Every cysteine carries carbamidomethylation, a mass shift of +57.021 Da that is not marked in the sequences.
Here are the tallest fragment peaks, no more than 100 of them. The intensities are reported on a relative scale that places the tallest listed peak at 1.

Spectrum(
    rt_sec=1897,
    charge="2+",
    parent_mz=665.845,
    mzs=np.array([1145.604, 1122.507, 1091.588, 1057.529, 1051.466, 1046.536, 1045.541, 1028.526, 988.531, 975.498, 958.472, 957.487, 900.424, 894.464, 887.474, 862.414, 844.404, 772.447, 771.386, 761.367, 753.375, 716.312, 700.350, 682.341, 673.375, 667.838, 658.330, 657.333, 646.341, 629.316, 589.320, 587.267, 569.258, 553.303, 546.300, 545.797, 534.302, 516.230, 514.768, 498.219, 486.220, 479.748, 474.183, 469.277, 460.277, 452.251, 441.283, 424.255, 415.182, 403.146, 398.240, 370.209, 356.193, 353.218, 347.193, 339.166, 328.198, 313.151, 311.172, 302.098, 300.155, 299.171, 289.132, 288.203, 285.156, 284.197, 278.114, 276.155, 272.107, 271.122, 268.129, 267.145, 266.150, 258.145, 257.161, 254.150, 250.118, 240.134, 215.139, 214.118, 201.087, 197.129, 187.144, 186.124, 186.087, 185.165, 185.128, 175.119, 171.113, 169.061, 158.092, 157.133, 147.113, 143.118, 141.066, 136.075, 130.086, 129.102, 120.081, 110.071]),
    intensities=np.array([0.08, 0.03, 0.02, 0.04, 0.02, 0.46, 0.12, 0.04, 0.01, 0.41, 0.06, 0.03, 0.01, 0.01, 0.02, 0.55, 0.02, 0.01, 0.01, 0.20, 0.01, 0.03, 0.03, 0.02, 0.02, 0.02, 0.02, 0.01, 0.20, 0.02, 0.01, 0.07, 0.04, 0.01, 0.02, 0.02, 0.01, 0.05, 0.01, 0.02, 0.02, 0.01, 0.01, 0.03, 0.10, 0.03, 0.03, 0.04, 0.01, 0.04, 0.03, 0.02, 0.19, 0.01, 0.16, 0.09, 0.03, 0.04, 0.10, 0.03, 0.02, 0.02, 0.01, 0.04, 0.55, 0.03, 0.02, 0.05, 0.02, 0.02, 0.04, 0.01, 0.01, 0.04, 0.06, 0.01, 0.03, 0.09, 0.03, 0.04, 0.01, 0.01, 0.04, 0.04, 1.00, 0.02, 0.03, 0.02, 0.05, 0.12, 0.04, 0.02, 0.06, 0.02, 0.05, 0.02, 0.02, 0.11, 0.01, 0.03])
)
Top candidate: ANVALTDGEIAEK (0.99)
Formula: C56H95N15O22; Matched intensity: 80%; Bonds covered: 11 of 12; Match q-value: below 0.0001; Protein: S-adenosylmethionine synthase (metK, A0A1P8JIW5); Species: Prevotella intermedia; Precursor neutral mass: 1329.675 Da; Residues the ladder does not order: A1-N2
Explained peaks: 129.102 = y1-H2O | 130.086 = y1-NH3 | 143.118 = internal VA-CO | 147.113 = y1 | 157.133 = internal AL-CO | 158.092 = a2 | 169.061 = b2-NH3 | 171.113 = internal VA | 185.128 = internal AL | 186.087 = b2 | 186.124 = internal NV-CO | 187.144 = internal LT-CO | 197.129 = internal LT-H2O | 201.087 = internal AE | 214.118 = internal NV | 215.139 = internal LT | 257.161 = a3 | 258.145 = y2-H2O | 267.145 = b3-H2O | 268.129 = b3-NH3 | 276.155 = y2 | 284.197 = internal VAL | 285.156 = b3 | 300.155 = internal GEI | 302.098 = internal DGE | 328.198 = a4 | 339.166 = b4-NH3 | 347.193 = y3 | 356.193 = b4 | 398.240 = internal NVAL | 403.146 = internal TDGE | 415.182 = internal DGEI | 441.283 = a5 | 452.251 = b5-NH3 | 460.277 = y4 | 469.277 = b5 | 514.768 = y10-H2O++ | 553.303 = b6-NH3 | 589.320 = y5 | 629.316 = y6-NH3 | 646.341 = y6 | 657.333 = precursor-NH3++ | 761.367 = y7 | 844.404 = y8-H2O | 862.414 = y8 | 957.487 = y9-H2O | 958.472 = y9-NH3 | 975.498 = y9 | 1028.526 = y10-H2O | 1046.536 = y10 | 1145.604 = y11

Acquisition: Sampled organism(s): Prevotella intermedia ATCC 25611 = DSM 20706. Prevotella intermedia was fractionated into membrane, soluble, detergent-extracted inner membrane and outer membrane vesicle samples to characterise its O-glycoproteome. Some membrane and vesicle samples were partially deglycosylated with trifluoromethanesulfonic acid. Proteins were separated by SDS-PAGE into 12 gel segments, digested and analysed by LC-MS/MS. Experimental condition: strain: ATCC 25611. The sample was digested using trypsin. Acquisition instrument: Orbitrap Fusion Lumos.